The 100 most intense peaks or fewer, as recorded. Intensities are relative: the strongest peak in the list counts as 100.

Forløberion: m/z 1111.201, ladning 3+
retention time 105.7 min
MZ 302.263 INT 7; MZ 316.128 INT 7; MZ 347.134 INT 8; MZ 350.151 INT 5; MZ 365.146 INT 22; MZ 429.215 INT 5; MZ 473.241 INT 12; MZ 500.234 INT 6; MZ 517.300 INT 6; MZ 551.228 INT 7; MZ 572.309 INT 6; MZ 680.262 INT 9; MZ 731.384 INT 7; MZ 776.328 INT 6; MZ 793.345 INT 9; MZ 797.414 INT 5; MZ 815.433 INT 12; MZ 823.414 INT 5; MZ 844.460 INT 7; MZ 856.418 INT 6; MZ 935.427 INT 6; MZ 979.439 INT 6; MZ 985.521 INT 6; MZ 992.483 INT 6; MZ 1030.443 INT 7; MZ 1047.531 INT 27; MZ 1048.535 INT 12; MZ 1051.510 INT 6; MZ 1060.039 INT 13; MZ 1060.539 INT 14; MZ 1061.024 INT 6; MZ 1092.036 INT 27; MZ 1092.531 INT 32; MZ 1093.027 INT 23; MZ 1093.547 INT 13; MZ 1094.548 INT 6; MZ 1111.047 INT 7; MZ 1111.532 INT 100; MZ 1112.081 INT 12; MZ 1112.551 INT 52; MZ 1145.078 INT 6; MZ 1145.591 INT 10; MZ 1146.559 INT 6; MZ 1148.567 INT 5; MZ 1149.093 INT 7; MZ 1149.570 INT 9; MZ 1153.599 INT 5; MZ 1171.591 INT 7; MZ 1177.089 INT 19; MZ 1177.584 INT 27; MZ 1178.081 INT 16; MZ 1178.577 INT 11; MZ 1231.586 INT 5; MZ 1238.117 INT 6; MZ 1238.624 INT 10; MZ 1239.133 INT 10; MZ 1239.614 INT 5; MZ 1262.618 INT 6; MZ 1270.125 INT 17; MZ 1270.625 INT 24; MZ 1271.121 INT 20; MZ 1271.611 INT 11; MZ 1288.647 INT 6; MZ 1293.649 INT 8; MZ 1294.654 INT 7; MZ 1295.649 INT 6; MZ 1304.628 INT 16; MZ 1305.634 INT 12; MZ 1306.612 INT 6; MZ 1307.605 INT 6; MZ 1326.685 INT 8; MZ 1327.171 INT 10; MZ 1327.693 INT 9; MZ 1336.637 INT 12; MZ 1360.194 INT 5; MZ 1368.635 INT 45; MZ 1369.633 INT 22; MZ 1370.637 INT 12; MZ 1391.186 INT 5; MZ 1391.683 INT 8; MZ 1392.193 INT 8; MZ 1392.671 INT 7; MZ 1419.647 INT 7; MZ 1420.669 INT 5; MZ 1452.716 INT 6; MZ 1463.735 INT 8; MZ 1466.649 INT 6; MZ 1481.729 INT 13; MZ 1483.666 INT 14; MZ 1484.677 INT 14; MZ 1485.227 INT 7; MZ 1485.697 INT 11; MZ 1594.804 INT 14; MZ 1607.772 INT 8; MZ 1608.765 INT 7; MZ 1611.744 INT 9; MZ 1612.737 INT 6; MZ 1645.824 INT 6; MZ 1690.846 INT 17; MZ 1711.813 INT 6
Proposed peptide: NSYWELWGLPLFDVKDPAAVM(+15.99)YELAECR
Certainty: 99%
PTMs: oxidation on M21
Molecular formula: C154H223N35O44S2
Matched intensity: 46%
Bonds covered: 12 of 27
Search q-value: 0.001
Protein match: Ribulose bisphosphate carboxylase small subunit (rbcS, P24395)
Neutral mass: 3330.581 Da
Order not fixed by the main ion series: N1-Y3, P10-V14, P17-V20, M21-Y22, E23-R28
Peaks accounted for:
b3-H2O	347.134
b3	365.146
internal WEL	429.215
internal PLFD	473.241
b4	551.228
internal PLFDV	572.309
b5	680.262
b6-NH3	776.328
b6	793.345
b7	979.439
y8	1030.443
y19-CH4SO²⁺	1060.039
y19-CH4SO²⁺ isotope	1060.539
y19²⁺	1092.036
y19²⁺ isotope	1092.531
y19²⁺ 2nd isotope	1093.027
y20²⁺	1148.567
y21²⁺	1177.089
y21²⁺ isotope	1177.584
y21²⁺ 2nd isotope	1178.081
y21²⁺ 3rd isotope	1178.577
y22²⁺	1270.125
y22²⁺ isotope	1270.625
y22²⁺ 2nd isotope	1271.121
y12-CH4SO	1304.628
y12-CH4SO isotope	1305.634
b22²⁺	1306.612
y23²⁺	1326.685
y12	1368.635
y12 isotope	1369.633
y12 2nd isotope	1370.637
y24²⁺	1391.186
y24²⁺ isotope	1391.683
y24²⁺ 2nd isotope	1392.193
y13-NH3	1466.649
y13	1483.666
y13 isotope	1484.677
y14	1611.744
y14 isotope	1612.737

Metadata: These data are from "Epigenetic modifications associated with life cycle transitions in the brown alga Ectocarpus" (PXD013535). The material is from Ectocarpus siliculosus. Sample conditions: strain: Ec32; material: histones from isolated nuclei; extract: acid-extracted histones, SDS-PAGE gel band, protease digest. Protease: trypsin. Data were collected with HCD fragmentation on Q Exactive HF-X.